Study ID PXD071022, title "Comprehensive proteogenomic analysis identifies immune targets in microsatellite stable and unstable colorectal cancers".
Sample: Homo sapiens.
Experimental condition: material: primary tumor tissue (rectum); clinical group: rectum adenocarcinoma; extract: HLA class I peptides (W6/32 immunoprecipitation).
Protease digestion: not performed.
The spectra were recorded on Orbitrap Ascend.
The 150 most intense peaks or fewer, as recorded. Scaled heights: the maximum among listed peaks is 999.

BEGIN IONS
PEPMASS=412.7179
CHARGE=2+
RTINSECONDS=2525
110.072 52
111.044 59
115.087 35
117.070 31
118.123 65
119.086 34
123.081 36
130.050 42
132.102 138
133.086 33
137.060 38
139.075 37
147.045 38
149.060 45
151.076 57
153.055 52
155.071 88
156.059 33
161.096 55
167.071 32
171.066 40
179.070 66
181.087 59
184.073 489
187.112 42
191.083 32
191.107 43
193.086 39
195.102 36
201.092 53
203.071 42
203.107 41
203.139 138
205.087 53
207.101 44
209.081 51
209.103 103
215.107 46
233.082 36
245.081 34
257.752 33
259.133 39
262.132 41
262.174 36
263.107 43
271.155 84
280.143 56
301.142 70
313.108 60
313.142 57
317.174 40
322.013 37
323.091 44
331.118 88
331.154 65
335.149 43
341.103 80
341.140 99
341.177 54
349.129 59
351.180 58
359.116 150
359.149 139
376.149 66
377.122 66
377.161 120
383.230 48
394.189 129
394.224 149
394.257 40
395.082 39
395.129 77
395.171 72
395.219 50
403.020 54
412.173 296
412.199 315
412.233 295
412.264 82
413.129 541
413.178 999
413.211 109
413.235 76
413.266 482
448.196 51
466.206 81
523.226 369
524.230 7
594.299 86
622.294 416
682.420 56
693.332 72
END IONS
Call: HAAADGVAL
P(correct): 0.99
Formula: C35H57N11O12 | Mass error: +2.9 ppm | Bond coverage: 7 of 8 | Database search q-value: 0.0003 | Protein: Zinc transporter ZIP9 (SLC39A9, Q9NUM3) | Location: 155-163 | Taxon: Homo sapiens | Measured neutral mass: 823.421 Da | Stretches of unproven order: H1-A2
Identified fragments: 110.072 imm(H), 132.102 y1, 203.139 y2, 209.103 b2, 262.132 b3-H2O, 280.143 b3, 351.180 b4, 448.196 b5-H2O, 466.206 b5, 523.226 b6, 524.230 b6 iso1, 594.299 a7, 622.294 b7, 693.332 b8